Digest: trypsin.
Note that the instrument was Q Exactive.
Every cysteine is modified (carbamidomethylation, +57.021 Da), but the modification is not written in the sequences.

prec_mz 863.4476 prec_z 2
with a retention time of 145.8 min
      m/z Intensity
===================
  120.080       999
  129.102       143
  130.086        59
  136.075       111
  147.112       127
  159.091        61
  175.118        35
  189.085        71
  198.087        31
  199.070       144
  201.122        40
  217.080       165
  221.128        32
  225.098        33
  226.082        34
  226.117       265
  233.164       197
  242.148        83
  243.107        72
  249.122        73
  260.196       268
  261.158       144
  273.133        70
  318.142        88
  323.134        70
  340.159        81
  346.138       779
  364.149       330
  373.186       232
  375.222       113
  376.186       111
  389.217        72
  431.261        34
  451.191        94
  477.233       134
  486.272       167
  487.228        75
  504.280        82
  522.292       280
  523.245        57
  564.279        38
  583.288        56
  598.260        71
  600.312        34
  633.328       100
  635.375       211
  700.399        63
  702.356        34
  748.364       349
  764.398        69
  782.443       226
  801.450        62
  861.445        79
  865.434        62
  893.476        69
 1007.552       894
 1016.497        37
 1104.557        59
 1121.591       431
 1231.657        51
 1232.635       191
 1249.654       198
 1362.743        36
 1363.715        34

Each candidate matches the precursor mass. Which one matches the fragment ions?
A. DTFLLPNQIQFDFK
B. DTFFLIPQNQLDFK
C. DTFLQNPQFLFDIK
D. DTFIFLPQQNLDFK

C, that is, DTFLQNPQFLFDIK.

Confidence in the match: high
Fragment assignments: immonium F at 120.080, y8 at 1007.552, b3-H2O at 346.138, y9 at 1121.591, PQFLFD internal at 748.364, b3 at 364.149, y4 at 522.292, y2 at 260.196, PQ internal at 226.117, PQF internal at 373.186, y6 at 782.443, y5 at 635.375, y10 at 1249.654, FL-CO internal at 233.164, y10-NH3 at 1232.635, PQFL internal at 486.272, b2 at 217.080, FL internal at 261.158, b2-H2O at 199.070, y1-H2O at 129.102, b4 at 477.233, y1 at 147.112, y3 at 375.222, LFD internal at 376.186, LQ internal at 242.148, y8(2+) at 504.280, QNP internal at 340.159, NPQF internal at 487.228, TF internal at 249.122, FLQ internal at 389.217, QN internal at 243.107, a2 at 189.085, y7-NH3 at 893.476, y1-NH3 at 130.086, y11 at 1362.743, TF-CO internal at 221.128